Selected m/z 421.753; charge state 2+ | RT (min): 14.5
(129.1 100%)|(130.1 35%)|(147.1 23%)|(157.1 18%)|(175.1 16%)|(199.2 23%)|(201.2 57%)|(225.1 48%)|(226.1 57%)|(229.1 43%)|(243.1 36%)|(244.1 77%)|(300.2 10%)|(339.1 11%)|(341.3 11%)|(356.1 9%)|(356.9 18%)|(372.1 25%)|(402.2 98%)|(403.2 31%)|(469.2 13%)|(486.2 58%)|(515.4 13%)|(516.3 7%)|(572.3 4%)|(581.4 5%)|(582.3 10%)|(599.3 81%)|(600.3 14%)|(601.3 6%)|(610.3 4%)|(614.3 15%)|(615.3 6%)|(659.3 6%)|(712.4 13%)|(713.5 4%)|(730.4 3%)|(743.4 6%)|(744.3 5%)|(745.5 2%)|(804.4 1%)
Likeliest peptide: KLEDIPK - 0.65
Annotated peaks:
129.1: y1-H2O
147.1: y1
225.1: b2-NH3
226.1: y2-H2O
244.1: y2
300.2: b5^2+
339.1: y3-H2O
469.2: b4-NH3
486.2: b4
581.4: b5-H2O
582.3: b5-NH3
599.3: b5
600.3: b5 13C

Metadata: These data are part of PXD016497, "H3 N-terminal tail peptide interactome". Source organism: Xenopus laevis. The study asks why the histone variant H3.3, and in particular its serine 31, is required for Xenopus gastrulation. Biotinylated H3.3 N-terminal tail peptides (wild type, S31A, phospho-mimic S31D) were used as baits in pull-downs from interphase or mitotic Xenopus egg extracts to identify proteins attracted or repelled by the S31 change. The proteins were cleaved with trypsin. MS/MS on Orbitrap Fusion, fragmentation by HCD. Fragment masses are of low resolution, good to about 0.5 m/z.